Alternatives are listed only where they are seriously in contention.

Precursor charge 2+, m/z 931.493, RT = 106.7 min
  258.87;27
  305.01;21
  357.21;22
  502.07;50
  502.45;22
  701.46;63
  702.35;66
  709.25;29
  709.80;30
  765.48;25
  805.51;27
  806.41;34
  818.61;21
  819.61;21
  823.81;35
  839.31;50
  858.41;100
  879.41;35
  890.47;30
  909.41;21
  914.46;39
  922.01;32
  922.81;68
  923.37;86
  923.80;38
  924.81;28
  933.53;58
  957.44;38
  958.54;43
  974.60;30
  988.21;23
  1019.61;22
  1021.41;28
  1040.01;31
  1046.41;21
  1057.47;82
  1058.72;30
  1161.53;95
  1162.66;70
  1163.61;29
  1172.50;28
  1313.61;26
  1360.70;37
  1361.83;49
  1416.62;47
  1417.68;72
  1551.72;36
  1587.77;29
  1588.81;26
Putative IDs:
#1 ANFIPFDQIDKAPEEK, probability 99%
Chemical formula: C85H128N20O27
Bonds covered: 10 of 15
Taxon: Desulfococcus multivorans
Order taken from the database: A1-N2, P5-F6, K11-A12, P13-E15
Assignments: a3 305.01; y4 502.07; y6 701.46; y12++ 709.25; y13++ 765.48; b7 805.51; y14++ 839.31; b15++ 858.41; parent-H2O++ 922.81; parent-NH3++ 923.37; b8 933.53; b9 1046.41; y9 1057.47; b10 1161.53; b10 iso1 1162.66; y10 1172.50; b12 1360.70; y12 1416.62

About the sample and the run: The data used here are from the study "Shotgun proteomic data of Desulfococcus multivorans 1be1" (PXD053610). Species of origin: Desulfococcus multivorans DSM 2059. Proteogenomic study of how Desulfobacteraceae sulfate-reducing bacteria achieve nutritional versatility. Desulfococcus multivorans 1be1 was grown on many single substrates (17 conditions), and whole-cell soluble proteomes from three biological replicates per substrate were profiled by shotgun LC-MS/MS to find substrate-specific and constitutive proteins. Experimental condition: strain: 1be1 (DSM 2059); material: cells; extract: whole-cell lysate, tryptic digest (soluble proteins, shotgun). The peptides result from digestion with trypsin. Instrument = Bruker Daltonics amaZon series. Fragment masses are of low resolution, good to about 0.5 m/z.